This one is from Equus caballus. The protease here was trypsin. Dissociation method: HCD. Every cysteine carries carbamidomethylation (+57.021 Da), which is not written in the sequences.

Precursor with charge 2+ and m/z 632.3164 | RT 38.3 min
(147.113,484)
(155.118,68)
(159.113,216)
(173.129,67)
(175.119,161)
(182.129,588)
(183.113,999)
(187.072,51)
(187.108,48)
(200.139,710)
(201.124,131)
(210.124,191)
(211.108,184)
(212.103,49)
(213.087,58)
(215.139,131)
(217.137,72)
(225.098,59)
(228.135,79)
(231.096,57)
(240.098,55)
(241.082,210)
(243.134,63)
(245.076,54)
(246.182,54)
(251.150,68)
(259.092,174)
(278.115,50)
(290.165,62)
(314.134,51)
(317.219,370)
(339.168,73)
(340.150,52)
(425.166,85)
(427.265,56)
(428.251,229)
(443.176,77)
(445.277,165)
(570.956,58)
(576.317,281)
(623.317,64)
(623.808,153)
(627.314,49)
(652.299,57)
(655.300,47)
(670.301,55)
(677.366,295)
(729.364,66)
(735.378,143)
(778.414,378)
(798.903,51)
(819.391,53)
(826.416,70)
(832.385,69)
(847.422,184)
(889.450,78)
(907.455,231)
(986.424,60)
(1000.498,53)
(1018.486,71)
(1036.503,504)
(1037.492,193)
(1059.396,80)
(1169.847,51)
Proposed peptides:
1. QVEETTMQGLK | 0.99
Modifications: none
Calculated monoisotopic mass: 1262.6177 Da
Share of listed intensity explained: 54%
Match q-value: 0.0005
From protein: Very long-chain specific acyl-CoA dehydrogenase, mitochondrial (ACADVL, A0A3Q2H2J1)
Species: Equus caballus
Measured neutral mass: 1262.618 Da
Annotated peaks:
y1 147.113
y3 317.219
y4 445.277
y5 576.317
y6 677.366
y7 778.414
y8 907.455
y9 1036.503
b2 228.135
y4-H2O 427.265
y4-NH3 428.251
y8-H2O 889.450
y9-H2O 1018.486
b2-H2O 210.124
b2-NH3 211.108
b3-H2O 339.168
b3-NH3 340.150
b6-H2O 670.301
b9-H2O 986.424
a2 200.139
parent-H2O++ 623.317
parent-NH3++ 623.808
int. ET-H2O 213.087
int. ET 231.096
int. EE-H2O 241.082
int. EE 259.092